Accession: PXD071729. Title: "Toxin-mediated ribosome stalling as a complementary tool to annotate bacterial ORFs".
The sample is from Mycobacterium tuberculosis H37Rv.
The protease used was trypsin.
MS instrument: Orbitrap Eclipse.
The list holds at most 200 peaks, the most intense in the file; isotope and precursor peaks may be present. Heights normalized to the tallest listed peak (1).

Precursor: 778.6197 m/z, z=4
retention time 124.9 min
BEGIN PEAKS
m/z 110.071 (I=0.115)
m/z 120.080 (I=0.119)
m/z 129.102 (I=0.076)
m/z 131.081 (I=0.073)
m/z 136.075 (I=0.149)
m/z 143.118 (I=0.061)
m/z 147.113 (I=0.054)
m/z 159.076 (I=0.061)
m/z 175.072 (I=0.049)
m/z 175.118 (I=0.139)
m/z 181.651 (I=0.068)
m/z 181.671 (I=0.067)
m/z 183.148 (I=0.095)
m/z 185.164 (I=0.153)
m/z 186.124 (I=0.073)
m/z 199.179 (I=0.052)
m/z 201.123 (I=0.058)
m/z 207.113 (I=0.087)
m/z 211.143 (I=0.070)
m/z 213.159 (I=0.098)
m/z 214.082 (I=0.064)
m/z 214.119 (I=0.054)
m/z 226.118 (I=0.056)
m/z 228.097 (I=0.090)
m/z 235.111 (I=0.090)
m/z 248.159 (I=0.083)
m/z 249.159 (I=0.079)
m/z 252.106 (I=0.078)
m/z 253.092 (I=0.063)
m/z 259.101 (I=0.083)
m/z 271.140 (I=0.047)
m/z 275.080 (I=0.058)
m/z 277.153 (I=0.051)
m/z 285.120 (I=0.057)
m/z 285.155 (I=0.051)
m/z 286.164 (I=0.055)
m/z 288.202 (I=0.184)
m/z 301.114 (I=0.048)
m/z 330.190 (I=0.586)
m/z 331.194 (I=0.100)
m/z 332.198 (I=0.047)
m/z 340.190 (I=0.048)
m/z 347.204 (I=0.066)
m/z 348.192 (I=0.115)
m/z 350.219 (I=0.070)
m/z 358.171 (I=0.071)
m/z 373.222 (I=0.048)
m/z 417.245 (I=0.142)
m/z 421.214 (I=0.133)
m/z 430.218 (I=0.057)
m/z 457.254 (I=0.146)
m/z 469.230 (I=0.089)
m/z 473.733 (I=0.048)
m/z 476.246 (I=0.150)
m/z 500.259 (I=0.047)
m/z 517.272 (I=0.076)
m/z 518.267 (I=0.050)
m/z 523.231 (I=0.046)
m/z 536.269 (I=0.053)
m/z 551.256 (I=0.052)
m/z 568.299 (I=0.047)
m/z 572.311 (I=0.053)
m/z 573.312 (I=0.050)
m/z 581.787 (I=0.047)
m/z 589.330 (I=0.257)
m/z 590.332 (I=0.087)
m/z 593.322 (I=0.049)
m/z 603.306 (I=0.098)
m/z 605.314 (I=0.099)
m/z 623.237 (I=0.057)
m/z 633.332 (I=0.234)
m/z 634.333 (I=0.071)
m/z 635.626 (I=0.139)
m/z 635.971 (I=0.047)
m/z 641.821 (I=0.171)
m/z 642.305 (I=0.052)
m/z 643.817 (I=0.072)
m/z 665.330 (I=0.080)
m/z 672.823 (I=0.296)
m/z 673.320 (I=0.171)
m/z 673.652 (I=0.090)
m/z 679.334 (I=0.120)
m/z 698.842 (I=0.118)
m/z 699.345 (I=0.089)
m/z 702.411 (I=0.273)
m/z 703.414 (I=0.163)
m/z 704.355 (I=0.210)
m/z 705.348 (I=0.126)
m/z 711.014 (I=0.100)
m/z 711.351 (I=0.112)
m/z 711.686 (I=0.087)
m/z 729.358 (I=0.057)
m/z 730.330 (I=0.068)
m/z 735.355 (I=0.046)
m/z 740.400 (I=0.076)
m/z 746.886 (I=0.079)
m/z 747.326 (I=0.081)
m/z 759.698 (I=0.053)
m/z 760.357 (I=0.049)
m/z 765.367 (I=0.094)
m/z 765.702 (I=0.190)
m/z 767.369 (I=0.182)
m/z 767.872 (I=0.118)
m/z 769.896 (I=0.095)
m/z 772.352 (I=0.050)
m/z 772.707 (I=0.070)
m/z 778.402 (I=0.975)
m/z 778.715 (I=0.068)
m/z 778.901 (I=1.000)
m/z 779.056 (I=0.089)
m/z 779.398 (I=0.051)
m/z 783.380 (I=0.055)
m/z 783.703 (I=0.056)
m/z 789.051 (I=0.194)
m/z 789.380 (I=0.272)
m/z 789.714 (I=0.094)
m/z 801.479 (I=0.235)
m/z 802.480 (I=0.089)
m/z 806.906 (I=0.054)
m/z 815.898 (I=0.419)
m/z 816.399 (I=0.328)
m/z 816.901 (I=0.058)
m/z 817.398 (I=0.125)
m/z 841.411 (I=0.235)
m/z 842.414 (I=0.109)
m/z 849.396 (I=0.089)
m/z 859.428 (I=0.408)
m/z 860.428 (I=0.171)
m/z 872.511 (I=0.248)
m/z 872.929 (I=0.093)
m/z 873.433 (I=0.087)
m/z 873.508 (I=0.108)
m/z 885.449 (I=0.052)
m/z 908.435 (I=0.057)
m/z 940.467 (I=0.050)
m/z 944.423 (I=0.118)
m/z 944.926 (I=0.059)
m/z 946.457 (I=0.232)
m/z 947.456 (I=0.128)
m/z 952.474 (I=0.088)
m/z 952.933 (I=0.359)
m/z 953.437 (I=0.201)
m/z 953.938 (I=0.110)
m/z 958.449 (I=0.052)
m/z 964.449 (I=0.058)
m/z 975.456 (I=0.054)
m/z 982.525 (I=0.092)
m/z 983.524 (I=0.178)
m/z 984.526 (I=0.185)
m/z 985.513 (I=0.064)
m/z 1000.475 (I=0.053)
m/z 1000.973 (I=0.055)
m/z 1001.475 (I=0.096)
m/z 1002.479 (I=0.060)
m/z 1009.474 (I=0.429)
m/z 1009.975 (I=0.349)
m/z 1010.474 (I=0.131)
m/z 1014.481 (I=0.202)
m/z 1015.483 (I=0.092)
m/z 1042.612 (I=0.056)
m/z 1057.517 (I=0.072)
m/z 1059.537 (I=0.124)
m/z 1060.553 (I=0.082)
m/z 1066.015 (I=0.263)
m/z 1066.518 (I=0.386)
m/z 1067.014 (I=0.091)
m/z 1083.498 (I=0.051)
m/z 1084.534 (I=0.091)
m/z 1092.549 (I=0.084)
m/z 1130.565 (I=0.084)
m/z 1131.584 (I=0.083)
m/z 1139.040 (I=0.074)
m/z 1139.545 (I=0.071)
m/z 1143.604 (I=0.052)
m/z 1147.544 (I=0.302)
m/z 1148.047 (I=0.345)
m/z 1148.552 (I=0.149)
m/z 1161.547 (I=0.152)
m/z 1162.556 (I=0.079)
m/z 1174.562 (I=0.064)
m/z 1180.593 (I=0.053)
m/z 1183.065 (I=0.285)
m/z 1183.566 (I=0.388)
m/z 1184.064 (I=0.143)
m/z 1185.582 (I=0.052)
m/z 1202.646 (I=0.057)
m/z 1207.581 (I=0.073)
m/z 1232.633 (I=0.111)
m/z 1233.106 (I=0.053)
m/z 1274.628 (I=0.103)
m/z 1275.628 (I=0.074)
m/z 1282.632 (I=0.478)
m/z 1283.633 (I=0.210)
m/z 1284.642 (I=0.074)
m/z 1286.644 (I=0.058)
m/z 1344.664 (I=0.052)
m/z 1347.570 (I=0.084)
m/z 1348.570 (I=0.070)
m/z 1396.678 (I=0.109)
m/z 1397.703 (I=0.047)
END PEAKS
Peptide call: ASSGSSGNVAYLLC(+57.02)NPHNPTGSVHTADELR
Estimated confidence: 0.99
Competing matches: none found
Elemental formula: C129H203N41O47S
Monoisotopic mass: 3110.4476 Da
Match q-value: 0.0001
Protein: Putative cystathionine beta-lyase (Rv2294, P9WQ83)
Taxon: Mycobacterium tuberculosis
Observed mass: 3110.450 Da
Assigned peaks:
mz,ion
175.118,y1
288.202,y2
417.245,y3
603.306,y5
704.355,y6
841.411,y7
421.214,y7++
1084.534,y10
1185.582,y11
1282.632,y12
641.821,y12++
1396.678,y13
698.842,y13++
767.369,y14++
815.898,y15++
872.929,y16++
952.933,y17++
635.626,y17+++
1009.474,y18++
1066.015,y19++
711.014,y19+++
1147.544,y20++
765.367,y20+++
1183.065,y21++
789.051,y21+++
159.076,b2
747.326,b9
1207.581,b13
1066.518,y10-H2O
944.423,y17-NH3++
1000.475,y18-H2O++
1139.040,y20-NH3++
1174.562,y21-NH3++
228.097,b3-H2O
285.120,b4-H2O
849.396,b17-H2O++
131.081,a2
175.072,internal-SS
186.124,internal-NV-CO
214.119,internal-NV
249.159,internal-YL-CO
252.106,internal-HN
259.101,internal-SGN
271.140,internal-GNV
275.080,internal-C(+57.02)N
277.153,internal-YL
285.155,internal-NVA
348.192,internal-AYL
358.171,internal-SGNV
110.071,H immonium
136.075,Y immonium
699.345,y13++ isotope
711.351,y19+++ isotope
711.686,y19+++ 2nd isotope
765.702,y20+++ isotope
767.872,y14++ isotope
789.380,y21+++ isotope
789.714,y21+++ 2nd isotope
816.399,y15++ isotope
816.901,y15++ 2nd isotope
842.414,y7 isotope
873.433,y16++ isotope
944.926,y17-NH3++ isotope
953.437,y17++ isotope
953.938,y17++ 2nd isotope
1000.973,y18-H2O++ isotope
1001.475,y18-H2O++ 2nd isotope
1009.975,y18++ isotope
1010.474,y18++ 2nd isotope
1139.545,y20-NH3++ isotope
1148.047,y20++ isotope
1148.552,y20++ 2nd isotope
1183.566,y21++ isotope
1184.064,y21++ 2nd isotope
1283.633,y12 isotope
1284.642,y12 2nd isotope
Apparently also in the isolation window: ERNVVATDEFLLSPEPYPTR (3+, m/z 778.40): y5 633.332, y7 859.428, y8 946.457, b9 1014.481, y9 1059.537, b10 1161.547, b11 1274.628